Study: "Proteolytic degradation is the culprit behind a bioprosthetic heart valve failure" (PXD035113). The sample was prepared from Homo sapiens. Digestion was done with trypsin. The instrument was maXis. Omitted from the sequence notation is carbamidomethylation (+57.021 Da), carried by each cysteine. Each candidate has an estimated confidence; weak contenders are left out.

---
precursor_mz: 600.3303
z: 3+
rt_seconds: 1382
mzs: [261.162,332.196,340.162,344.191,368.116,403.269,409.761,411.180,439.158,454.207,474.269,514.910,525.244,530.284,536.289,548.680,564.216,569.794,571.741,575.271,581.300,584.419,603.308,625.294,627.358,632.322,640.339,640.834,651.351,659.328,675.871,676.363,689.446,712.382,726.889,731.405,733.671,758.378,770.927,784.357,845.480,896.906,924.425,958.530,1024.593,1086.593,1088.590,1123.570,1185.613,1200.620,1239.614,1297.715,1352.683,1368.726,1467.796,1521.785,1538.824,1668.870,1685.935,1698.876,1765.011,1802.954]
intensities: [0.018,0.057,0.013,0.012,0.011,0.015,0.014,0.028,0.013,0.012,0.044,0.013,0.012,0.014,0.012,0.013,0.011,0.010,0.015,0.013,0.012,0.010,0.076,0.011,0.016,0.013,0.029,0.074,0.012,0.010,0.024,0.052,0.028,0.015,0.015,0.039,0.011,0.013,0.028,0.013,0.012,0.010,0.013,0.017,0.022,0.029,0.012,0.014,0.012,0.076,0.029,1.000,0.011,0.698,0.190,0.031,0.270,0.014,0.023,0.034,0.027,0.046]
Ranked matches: {"LFAVAPNQNLKEQ[+0.9840]GLR": "90%"}
Error: -2.6 ppm; Share of listed intensity explained: 51%; Backbone bonds with an ion: 9 of 15; Species: Homo sapiens; Neutral mass: 1797.969 Da; Residues the ladder does not order: L1-F2, A5-P6, N9-L10, Q13-R16
Fragment matches: b2 at 261.162; b3 at 332.196; internal PNQ at 340.162; internal PNQN at 454.207; y4 at 474.269; y5 at 603.308; y11-H2O^2+ at 640.339; y11-NH3^2+ at 640.834; y12-H2O^2+ at 675.871; y12-NH3^2+ at 676.363; y6 at 731.405; y8 at 958.530; y9 at 1086.593; y10 at 1200.620; y12 at 1368.726; y13 at 1467.796; y14-NH3 at 1521.785; y14 at 1538.824; y15-NH3 at 1668.870